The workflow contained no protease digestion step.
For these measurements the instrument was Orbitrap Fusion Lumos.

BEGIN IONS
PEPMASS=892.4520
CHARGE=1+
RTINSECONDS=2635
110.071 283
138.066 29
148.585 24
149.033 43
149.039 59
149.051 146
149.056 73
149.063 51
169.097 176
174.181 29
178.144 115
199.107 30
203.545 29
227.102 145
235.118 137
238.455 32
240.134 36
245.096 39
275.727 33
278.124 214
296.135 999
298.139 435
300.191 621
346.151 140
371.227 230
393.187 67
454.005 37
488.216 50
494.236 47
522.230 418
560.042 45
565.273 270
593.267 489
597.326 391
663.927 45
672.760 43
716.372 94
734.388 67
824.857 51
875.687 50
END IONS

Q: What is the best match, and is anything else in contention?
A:
  SAHPEAPAL (prob. 99%)

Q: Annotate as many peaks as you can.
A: 300.19 y(3) | 371.23 y(4) | 597.33 y(6) | 734.39 y(7) | 296.14 b(3) | 393.19 b(4) | 522.23 b(5) | 593.27 b(6) | 716.37 y(7)-18 | 494.24 a(5) | 565.27 a(6) | 169.10 int AP | 199.11 int PE-28 | 227.10 int PE | 235.12 int HP | 240.13 int APA | 298.14 int PEA | 110.07 Imm-H

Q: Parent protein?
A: Hairy/enhancer-of-split related with YRPW motif protein 1 (HEY1, Q9Y5J3), residues 221 to 229.